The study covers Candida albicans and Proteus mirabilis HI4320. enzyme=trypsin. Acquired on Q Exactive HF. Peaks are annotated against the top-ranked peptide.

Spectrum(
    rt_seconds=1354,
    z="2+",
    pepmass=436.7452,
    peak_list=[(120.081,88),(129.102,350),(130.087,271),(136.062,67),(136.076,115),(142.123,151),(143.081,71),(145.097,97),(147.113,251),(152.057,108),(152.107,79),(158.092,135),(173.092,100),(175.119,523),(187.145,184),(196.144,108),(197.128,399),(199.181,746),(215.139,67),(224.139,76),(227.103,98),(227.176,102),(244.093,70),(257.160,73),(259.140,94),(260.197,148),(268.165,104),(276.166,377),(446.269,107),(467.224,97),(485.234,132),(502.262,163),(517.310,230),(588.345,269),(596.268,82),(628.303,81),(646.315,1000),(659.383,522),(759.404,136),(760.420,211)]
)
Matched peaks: y1 +R (175.119) | y2 +T (276.166) | y4 +PE (502.262) | y6 +GS (646.315) | y7 +I (759.404) | b2 +LI (227.176) | y1-NH3 (158.092) | y2-NH3 (259.140) | y4-NH3 (485.234) | y6-H2O (628.303) | a2 (199.181) | int. PE (227.103)
Top hit: LIGSPETR
Assignment confidence: confident, 99%
PTMs: none
Precursor error: -0.6 ppm
Explained intensity: 44%
Cleavages seen: 5 of 7
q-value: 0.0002
Protein's organism: Proteus mirabilis
Order taken from the database: G3-S4, P5-E6